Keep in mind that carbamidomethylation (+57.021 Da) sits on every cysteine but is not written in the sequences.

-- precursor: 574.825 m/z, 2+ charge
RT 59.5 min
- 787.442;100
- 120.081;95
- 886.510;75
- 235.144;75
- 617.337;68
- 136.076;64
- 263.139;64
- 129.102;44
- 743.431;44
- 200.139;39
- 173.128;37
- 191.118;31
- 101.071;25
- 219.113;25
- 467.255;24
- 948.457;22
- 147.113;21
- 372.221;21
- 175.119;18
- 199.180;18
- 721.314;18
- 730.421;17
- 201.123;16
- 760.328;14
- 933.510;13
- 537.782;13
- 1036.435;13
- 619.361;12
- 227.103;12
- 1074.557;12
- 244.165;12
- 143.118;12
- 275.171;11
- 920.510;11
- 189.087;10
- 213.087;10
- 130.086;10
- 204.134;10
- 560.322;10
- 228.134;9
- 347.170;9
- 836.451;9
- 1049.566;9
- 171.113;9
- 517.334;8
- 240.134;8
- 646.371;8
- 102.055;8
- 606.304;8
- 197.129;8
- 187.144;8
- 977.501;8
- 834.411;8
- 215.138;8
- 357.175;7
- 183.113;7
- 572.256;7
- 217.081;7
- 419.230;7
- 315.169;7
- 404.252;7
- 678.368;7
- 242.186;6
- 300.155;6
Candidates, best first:
1. VYVGIGGQSLR	0.99
Modified residues: none
Formula: C51H85N15O15
Calculated mass: 1147.6350 Da
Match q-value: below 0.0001
Observed mass: 1147.635 Da
Fragment ions:
787.442 → y8
886.510 → y9
235.144 → a2
617.337 → y6
136.076 → immonium Y
263.139 → b2
101.071 → immonium Q
175.119 → y1
730.421 → y7
228.134 → int GIG
1049.566 → y10
419.230 → b4

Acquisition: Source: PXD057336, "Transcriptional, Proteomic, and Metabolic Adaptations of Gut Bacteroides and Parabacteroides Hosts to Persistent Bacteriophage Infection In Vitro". Digestion enzyme: trypsin. For these measurements the instrument was Orbitrap Exploris 480 and fragmentation was done by HCD.